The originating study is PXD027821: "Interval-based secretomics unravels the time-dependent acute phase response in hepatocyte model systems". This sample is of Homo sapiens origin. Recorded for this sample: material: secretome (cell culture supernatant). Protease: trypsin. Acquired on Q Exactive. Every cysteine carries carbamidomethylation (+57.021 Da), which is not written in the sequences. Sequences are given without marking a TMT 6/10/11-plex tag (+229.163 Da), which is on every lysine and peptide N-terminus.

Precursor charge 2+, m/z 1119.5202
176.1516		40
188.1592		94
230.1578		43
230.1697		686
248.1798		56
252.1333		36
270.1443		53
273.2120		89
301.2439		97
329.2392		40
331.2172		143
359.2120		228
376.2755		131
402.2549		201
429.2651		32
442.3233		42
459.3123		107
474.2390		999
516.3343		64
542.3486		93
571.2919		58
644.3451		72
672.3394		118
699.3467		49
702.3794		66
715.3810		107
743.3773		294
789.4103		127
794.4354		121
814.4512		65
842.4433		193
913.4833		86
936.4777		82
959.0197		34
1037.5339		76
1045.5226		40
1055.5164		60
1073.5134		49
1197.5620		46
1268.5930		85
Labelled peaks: {"474.2390": "b2", "230.1697": "cleaved tag", "743.3773": "b5", "359.2120": "b1", "842.4433": "b6", "331.2172": "a1", "376.2755": "y1", "672.3394": "b4", "715.3810": "a5", "459.3123": "y2-CH4SO", "913.4833": "b7", "644.3451": "a4", "814.4512": "a6", "571.2919": "b3", "270.1443": "PTA internal", "1073.5134": "b8", "1045.5226": "a8", "252.1333": "PTA-H2O internal"}
Possible sequences:
  EDPTAVACTFSCM(ox)M(ox)K | firm, 99%
Mods: oxidation on M13 and oxidation on M14; Formula: C87[13C]8H154N20[15N]2O31S4; Monoisotopic mass: 2237.0242 Da; Error: +0.7 ppm; Explained intensity: 68%; Backbone bonds with an ion: 9 of 14; Species: Homo sapiens; Observed mass: 2237.026 Da